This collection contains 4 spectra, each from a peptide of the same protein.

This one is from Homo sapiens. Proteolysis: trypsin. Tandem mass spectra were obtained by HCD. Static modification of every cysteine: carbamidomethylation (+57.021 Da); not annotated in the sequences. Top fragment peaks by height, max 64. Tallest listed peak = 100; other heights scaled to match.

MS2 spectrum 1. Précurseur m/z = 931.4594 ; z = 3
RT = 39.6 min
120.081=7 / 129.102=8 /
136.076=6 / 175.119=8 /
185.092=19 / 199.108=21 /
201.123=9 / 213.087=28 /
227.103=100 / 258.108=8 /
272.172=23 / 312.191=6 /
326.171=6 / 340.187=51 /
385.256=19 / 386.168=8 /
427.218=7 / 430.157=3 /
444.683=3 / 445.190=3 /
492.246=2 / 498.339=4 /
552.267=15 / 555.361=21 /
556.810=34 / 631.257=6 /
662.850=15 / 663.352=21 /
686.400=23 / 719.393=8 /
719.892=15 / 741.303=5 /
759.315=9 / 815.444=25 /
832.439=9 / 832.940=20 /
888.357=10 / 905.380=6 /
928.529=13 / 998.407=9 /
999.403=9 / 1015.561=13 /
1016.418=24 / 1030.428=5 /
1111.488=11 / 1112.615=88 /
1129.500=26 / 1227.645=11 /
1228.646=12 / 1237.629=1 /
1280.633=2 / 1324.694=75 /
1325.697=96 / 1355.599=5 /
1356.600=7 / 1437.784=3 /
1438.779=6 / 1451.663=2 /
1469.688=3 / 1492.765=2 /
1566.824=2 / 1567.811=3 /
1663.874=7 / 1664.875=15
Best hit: VTEDGEQEQIPELPDPSLEMGILPR
ID confidence: 0.99
Annotation: 175.119 = y1, 185.092 = PS internal, 199.108 = PE-CO internal, 201.123 = b2, 213.087 = PD internal, 227.103 = PE internal, 258.108 = EQ internal, 272.172 = y2, 326.171 = LPD internal, 340.187 = IPE internal, 385.256 = y3, 386.168 = QEQ internal, 427.218 = PSLE internal, 430.157 = DGEQ internal, 445.190 = b4, 498.339 = y4, 552.267 = PELPD internal, 555.361 = y5, 556.810 = y10^2, 631.257 = b6, 662.850 = y12^2, 663.352 = y12^2 iso1, 686.400 = y6, 719.393 = y13^2, 741.303 = b7-H2O, 759.315 = b7, 815.444 = y7, 832.439 = y15^2, 888.357 = b8, 928.529 = y8, 998.407 = b9-H2O, 999.403 = b9-H2O iso1, 1015.561 = y9, 1016.418 = b9, 1111.488 = b10-H2O, 1112.615 = y10, 1129.500 = b10, 1227.645 = y11, 1228.646 = y11 iso1, 1324.694 = y12, 1325.697 = y12 iso1, 1355.599 = b12, 1356.600 = b12 iso1, 1437.784 = y13, 1438.779 = y13 iso1, 1451.663 = b13-NH3, 1566.824 = y14, 1663.874 = y15

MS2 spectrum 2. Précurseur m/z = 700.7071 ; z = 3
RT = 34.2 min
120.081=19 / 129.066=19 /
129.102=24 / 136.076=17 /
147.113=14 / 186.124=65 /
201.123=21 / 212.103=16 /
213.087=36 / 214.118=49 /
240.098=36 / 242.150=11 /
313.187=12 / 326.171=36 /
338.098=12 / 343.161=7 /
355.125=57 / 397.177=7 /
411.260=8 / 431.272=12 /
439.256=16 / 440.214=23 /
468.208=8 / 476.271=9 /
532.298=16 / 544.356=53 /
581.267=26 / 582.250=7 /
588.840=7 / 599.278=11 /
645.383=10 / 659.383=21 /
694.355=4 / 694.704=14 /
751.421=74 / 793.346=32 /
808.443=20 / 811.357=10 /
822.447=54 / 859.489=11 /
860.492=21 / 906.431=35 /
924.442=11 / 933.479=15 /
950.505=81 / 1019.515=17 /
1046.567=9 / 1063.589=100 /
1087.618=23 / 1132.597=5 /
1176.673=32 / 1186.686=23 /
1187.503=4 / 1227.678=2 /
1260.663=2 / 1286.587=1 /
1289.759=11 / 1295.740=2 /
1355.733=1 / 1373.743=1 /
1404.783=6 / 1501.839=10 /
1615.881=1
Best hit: QQDLNPDLILQYDIRQK
ID confidence: 0.99
Annotation: 129.102 = y1-H2O, 136.076 = imm Y, 147.113 = y1, 212.103 = NP internal, 213.087 = PD internal, 240.098 = b2-NH3, 242.150 = LQ internal, 326.171 = PDL internal, 343.161 = DLN internal, 355.125 = b3-NH3, 431.272 = y3, 439.256 = PDLI internal, 440.214 = DLNP internal, 468.208 = b4-NH3, 532.298 = y8^2, 544.356 = y4, 581.267 = b5-H2O, 582.250 = b5-NH3, 588.840 = y9^2, 599.278 = b5, 645.383 = y10^2, 659.383 = y5, 694.704 = precursor-H2O^3, 751.421 = y12^2, 793.346 = b7-H2O, 808.443 = y13^2, 811.357 = b7, 822.447 = y6, 906.431 = b8-H2O, 924.442 = b8, 933.479 = y7-NH3, 950.505 = y7, 1019.515 = b9-H2O, 1046.567 = y8-NH3, 1063.589 = y8, 1132.597 = b10-H2O, 1176.673 = y9, 1260.663 = b11-H2O, 1289.759 = y10, 1404.783 = y11, 1501.839 = y12, 1615.881 = y13

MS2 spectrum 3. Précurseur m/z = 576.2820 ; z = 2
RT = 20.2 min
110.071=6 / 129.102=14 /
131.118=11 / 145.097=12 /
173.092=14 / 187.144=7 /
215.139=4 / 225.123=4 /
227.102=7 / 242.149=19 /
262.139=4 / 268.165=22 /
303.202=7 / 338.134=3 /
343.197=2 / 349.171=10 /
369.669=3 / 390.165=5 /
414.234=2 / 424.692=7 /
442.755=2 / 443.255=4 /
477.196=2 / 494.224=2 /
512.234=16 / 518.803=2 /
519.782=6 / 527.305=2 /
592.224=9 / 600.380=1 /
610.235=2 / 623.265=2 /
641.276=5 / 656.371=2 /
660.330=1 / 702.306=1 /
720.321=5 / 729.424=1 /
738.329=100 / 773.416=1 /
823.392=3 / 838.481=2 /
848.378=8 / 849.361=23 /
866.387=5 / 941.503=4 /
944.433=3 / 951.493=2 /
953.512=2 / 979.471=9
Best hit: ATLQPEYSDK
ID confidence: 0.99
Annotation: 129.102 = y1-H2O, 145.097 = a2, 173.092 = b2, 187.144 = TL-CO internal, 215.139 = TL internal, 227.102 = PE internal, 242.149 = LQ internal, 262.139 = y2, 268.165 = b3-H2O, 343.197 = TLQ internal, 349.171 = y3, 369.669 = y6^2, 390.165 = PEY internal, 414.234 = b4, 424.692 = y7-H2O^2, 477.196 = PEYS internal, 494.224 = y4-H2O, 512.234 = y4, 592.224 = PEYSD internal, 623.265 = y5-H2O, 641.276 = y5, 720.321 = y6-H2O, 738.329 = y6, 848.378 = y7-H2O, 849.361 = y7-NH3, 866.387 = y7, 979.471 = y8

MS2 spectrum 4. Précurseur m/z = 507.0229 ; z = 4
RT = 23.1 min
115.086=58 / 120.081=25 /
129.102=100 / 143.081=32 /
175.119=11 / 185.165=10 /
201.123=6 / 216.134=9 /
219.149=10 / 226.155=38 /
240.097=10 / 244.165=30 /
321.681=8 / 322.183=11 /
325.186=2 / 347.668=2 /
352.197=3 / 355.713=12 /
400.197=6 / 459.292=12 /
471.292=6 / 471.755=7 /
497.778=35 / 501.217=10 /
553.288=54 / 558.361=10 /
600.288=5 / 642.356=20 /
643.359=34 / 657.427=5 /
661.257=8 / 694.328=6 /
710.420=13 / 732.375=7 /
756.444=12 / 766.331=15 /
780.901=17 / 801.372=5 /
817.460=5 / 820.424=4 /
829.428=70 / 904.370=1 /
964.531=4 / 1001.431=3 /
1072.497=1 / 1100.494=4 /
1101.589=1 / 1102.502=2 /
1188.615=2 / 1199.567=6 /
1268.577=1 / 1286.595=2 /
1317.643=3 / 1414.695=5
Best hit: AAPKPPFQSHFCVVSKPK
ID confidence: 0.99
Annotation: 115.086 = a2, 120.081 = imm F, 129.102 = y1-H2O, 143.081 = b2, 216.134 = SK internal, 226.155 = y2-H2O, 244.165 = y2, 322.183 = y8^3, 459.292 = y4, 553.288 = y14^3, 558.361 = y5, 657.427 = y6, 694.328 = PPFQSH internal, 732.375 = y12^2, 780.901 = y13^2, 817.460 = y7, 829.428 = y14^2, 964.531 = y8, 1101.589 = y9, 1188.615 = y10

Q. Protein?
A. DNA polymerase alpha catalytic subunit (POLA1, P09884).

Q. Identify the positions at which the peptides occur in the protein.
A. AAPKPPFQSHFCVVSKPK (573-590), VTEDGEQEQIPELPDPSLEMGILPR (889-913), QQDLNPDLILQYDIRQK (931-947), ATLQPEYSDK (1377-1386).

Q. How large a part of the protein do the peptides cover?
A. The peptides cover 70 of the 1462 residues, i.e. 5%.